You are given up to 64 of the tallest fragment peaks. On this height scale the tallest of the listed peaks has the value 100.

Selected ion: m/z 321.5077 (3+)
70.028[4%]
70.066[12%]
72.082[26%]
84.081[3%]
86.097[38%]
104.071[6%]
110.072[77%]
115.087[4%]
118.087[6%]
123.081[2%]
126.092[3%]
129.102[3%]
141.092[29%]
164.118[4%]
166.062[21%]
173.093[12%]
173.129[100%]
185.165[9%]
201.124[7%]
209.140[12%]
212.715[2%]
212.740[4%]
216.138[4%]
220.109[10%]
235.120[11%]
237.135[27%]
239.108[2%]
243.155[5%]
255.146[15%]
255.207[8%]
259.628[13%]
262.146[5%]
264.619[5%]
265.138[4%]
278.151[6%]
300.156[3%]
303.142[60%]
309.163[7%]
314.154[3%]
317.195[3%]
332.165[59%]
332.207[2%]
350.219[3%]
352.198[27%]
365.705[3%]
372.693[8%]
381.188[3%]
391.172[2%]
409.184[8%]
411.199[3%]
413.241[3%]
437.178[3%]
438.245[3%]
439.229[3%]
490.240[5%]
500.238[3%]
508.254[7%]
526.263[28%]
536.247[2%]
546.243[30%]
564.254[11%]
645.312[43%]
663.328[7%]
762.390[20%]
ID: SLVHSSPHV [99%]
Modified residues: none
Molecular formula: C42H67N13O13
Calculated mass: 961.4981 Da
Error: +3.3 ppm
Explained intensity: 62%
Organism: Homo sapiens
Neutral mass: 961.501 Da
Stretches of unproven order: none
Fragment matches: Imm-P (70.066), Imm-V (72.082), Imm-L/I (86.097), Imm-H (110.072), y1 (118.087), a2 (173.129), b2 (201.124), internal PH (235.120), y2-H2O (237.135), y2 (255.146), y6^2 (332.165), internal LVH (350.219), y3 (352.198), y7-H2O^2 (372.693), internal HSSP (409.184), internal VHSS (411.199), y8^2 (438.245), y4 (439.229), y5-H2O (508.254), y5 (526.263), y6-H2O (645.312), y6 (663.328), y7 (762.390)

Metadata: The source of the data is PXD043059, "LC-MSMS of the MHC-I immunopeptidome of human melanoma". Taxon: Homo sapiens. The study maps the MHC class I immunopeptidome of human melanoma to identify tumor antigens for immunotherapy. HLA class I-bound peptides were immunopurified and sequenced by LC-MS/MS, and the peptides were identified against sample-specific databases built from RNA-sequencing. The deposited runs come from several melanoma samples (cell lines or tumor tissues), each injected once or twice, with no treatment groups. The samples were not digested with a protease. Source instrument: orbitrap.